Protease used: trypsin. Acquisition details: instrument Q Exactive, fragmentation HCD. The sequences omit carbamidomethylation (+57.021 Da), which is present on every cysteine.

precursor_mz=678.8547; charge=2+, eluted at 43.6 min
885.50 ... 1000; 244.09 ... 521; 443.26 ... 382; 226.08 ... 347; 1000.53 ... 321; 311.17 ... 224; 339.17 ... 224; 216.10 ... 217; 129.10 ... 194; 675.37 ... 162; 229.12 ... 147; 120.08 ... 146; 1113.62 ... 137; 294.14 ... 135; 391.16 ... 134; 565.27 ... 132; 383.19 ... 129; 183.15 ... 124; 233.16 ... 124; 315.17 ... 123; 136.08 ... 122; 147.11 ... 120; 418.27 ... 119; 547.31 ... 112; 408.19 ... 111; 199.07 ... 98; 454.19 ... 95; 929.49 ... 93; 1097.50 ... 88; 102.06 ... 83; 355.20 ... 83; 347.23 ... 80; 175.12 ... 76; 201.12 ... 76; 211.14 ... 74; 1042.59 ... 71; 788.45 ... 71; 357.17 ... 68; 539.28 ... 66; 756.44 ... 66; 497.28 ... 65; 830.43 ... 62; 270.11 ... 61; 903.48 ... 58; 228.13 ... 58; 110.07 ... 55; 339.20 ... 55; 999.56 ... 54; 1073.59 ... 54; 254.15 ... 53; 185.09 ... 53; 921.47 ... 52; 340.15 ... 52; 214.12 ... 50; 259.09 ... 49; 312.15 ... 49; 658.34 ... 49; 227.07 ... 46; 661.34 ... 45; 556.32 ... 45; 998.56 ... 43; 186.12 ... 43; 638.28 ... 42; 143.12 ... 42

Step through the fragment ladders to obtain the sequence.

Precursor neutral mass is 1355.695 Da (m/z 678.8547, charge state 2+).

Series: y; read from: C-terminus; start: water plus a proton (19.018):
y1 147.11: +128.09 = K
y3 347.23: +200.12 = a gap that may be L/I + S, or T + V (this step gives no order)
y4 418.27: +71.04 = A
y5 547.31: +129.04 = E
y6 675.37: +128.06 = Q
y7 788.45: +113.08 = L/I
y8 885.50: +97.05 = P
y9 1000.53: +115.03 = D
y10 1113.62: +113.09 = L/I
From the last y ion up to MH+: 243.08 = a gap that may be D + Q, or E + N, or G + W (this step gives no order)

b series, N-terminal residue first, counted from a proton (1.007):
b2 244.09: +243.08 = a gap that may be D + Q, or E + N, or G + W (this step gives no order)
b3 357.17: +113.08 = L/I
b(n) 1097.50: +740.33 = an unresolved gap
How far from the last b ion to MH+ minus water? 241.19 = a gap that may be K + L/I (this step gives no order)

b 1097.50 plus y 347.23 differs from the neutral mass plus two protons by 87.02 = S
b 1097.50 plus y 147.11 differs from the neutral mass plus two protons by 113.10 = L/I

Partial sequence: [gap 243.08]LDPLQEASLK. Mass does not tell L from I, so L stands for either.

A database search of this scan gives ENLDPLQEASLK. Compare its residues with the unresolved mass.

Gap 243.08 -> EN (243.086)
Its calculated mass is 1355.693 Da, and the precursor gives 1355.695.

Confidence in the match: 0.99
Fragment annotation: a1 at 102.06, y1-H2O at 129.10, y1 at 147.11, int(PL-CO) at 183.15, int(SL) at 201.12, int(PL) at 211.14, a2 at 216.10, b2-H2O at 226.08, b2-NH3 at 227.07, int(NL) at 228.13, int(LD) at 229.12, b2 at 244.09, b3-H2O at 339.17, int(PLQ) at 339.20, b3-NH3 at 340.15, y3 at 347.23, b3 at 357.17, y4 at 418.27, y8²⁺ at 443.26, int(PLQEA) at 539.28, y5 at 547.31, y6-NH3 at 658.34, y6 at 675.37, y7 at 788.45, y8 at 885.50, y9 at 1000.53, b10 at 1097.50, y10 at 1113.62